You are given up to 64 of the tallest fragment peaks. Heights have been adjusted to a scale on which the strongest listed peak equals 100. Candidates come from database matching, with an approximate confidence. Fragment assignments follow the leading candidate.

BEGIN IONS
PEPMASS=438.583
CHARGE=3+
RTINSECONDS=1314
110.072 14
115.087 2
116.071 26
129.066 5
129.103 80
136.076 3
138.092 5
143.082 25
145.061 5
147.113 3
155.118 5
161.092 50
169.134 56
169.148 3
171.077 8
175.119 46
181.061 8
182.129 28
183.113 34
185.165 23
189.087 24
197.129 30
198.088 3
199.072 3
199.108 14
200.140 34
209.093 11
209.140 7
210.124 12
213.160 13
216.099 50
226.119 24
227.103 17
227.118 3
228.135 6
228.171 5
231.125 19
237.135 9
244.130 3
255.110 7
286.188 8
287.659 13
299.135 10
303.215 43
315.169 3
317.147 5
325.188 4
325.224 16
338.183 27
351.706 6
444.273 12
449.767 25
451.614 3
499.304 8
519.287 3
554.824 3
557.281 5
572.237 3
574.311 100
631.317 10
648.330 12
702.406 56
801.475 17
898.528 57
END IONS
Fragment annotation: imm(H) = 110.07 | imm(Y) = 136.08 | a2 = 161.09 | internal VP-CO = 169.13 | b2-H2O = 171.08 | y1 = 175.12 | b2 = 189.09 | internal VP = 197.13 | internal SQ-H2O = 198.09 | internal QV-CO = 200.14 | internal HV-CO = 209.14 | internal SQ = 216.10 | internal QV = 228.14 | internal VK = 228.17 | internal HV = 237.14 | y4++ = 287.66 | b3-H2O = 299.14 | internal SQV = 315.17 | b3 = 317.15 | internal QVP = 325.19 | internal PVK = 325.22 | y2 = 338.18 | y5++ = 351.71 | y7++ = 449.77 | y8++ = 499.30 | y4-NH3 = 557.28 | y4 = 574.31 | y5 = 702.41 | y6 = 801.48 | y7 = 898.53
Likeliest peptide: TSQVPVKHVYR (confident, 99%)
Mods: none | Formula: C59H96N18O16 | Monoisotopic mass: 1312.7252 Da | Matched intensity: 59%

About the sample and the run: The sample was prepared from Homo sapiens. The sample was digested using trypsin. How were the ions fragmented? By HCD.